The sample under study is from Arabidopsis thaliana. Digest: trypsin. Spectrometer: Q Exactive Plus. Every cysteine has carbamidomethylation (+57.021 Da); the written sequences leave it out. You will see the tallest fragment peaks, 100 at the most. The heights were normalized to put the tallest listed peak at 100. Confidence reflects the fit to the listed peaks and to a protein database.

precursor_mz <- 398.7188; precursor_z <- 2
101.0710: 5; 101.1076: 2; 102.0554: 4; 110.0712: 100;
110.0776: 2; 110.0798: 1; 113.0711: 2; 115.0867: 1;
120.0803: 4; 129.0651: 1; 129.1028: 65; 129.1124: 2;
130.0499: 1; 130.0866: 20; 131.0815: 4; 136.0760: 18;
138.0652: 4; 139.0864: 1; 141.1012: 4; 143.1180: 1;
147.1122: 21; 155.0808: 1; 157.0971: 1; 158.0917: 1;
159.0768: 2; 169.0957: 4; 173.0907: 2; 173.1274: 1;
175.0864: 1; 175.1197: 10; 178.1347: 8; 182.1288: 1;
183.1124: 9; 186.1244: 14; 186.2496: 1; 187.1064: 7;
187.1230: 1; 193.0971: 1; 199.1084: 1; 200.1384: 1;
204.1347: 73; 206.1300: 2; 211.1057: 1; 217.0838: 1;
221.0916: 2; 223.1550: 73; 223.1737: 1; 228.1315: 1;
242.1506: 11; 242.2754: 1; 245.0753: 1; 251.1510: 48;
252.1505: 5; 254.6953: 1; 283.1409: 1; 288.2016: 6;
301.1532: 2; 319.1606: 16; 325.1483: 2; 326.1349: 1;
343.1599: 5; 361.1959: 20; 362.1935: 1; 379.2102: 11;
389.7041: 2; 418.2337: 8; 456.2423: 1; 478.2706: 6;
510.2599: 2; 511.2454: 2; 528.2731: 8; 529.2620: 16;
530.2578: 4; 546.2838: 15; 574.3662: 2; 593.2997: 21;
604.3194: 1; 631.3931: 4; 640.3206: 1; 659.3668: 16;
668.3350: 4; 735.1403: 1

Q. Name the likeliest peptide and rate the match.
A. HIQVDGK
ID confidence: near certain, 99%

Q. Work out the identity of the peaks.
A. 147.1122 = y1; 204.1347 = y2; 319.1606 = y3; 418.2337 = y4; 546.2838 = y5; 659.3668 = y6; 251.1510 = b2; 379.2102 = b3; 478.2706 = b4; 593.2997 = b5; 129.1028 = y1-H2O; 130.0866 = y1-NH3; 186.1244 = y2-H2O; 187.1064 = y2-NH3; 301.1532 = y3-H2O; 528.2731 = y5-H2O; 529.2620 = y5-NH3; 361.1959 = b3-H2O; 223.1550 = a2; 200.1384 = QV-CO internal; 228.1315 = QV internal; 242.1506 = IQ internal; 343.1599 = QVD internal; 456.2423 = IQVD internal; 101.0710 = Imm-Q; 101.1076 = Imm-K; 110.0712 = Imm-H